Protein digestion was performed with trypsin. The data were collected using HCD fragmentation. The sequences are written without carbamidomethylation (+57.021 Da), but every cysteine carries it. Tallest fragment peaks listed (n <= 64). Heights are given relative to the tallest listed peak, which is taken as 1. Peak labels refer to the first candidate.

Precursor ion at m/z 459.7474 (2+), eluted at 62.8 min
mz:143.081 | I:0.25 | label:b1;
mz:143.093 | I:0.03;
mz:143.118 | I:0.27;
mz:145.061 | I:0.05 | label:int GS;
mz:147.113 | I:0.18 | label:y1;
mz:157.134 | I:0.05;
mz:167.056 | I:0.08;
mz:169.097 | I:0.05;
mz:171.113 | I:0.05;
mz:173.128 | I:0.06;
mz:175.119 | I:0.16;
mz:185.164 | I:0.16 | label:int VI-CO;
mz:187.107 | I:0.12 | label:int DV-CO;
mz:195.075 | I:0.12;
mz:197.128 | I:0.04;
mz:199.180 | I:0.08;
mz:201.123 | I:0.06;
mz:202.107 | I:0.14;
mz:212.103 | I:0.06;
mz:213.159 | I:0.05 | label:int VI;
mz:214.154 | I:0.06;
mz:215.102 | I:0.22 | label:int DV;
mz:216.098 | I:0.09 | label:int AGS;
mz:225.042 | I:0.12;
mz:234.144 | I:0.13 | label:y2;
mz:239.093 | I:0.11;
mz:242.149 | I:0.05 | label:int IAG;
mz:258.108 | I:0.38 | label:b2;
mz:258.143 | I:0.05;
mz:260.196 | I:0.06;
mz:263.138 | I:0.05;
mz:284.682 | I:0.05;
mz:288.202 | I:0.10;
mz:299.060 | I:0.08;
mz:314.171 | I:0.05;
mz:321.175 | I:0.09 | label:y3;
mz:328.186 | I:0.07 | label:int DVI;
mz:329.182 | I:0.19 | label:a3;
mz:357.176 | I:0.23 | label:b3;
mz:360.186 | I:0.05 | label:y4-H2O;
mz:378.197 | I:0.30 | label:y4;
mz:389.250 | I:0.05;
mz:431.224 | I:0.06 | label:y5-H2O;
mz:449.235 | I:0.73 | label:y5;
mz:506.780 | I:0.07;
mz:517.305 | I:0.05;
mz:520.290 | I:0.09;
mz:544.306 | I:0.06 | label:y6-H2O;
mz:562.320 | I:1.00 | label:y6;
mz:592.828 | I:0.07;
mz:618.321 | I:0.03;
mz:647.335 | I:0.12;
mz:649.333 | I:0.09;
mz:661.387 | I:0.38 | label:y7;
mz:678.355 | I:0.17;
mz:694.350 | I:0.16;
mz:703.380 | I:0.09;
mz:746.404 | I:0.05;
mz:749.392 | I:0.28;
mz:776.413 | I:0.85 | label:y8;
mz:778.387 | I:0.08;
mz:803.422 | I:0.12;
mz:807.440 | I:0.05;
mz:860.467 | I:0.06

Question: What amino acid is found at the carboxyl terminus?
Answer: K, lysine.

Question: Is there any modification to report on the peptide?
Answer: Yes. Present: carbamylation on the N-terminus.

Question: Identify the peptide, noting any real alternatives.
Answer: (carb)-VDVIAGSSK (confident)

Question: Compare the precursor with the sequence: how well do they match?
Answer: Calculated m/z: 459.7482; error: -1.7 ppm.

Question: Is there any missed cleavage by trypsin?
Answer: Zero missed sites.

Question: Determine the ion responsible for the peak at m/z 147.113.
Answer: The peak at m/z 147.113 is the ion y1, which here means the last residue (K), charge 1+.

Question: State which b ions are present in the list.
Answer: b1, b2 and b3.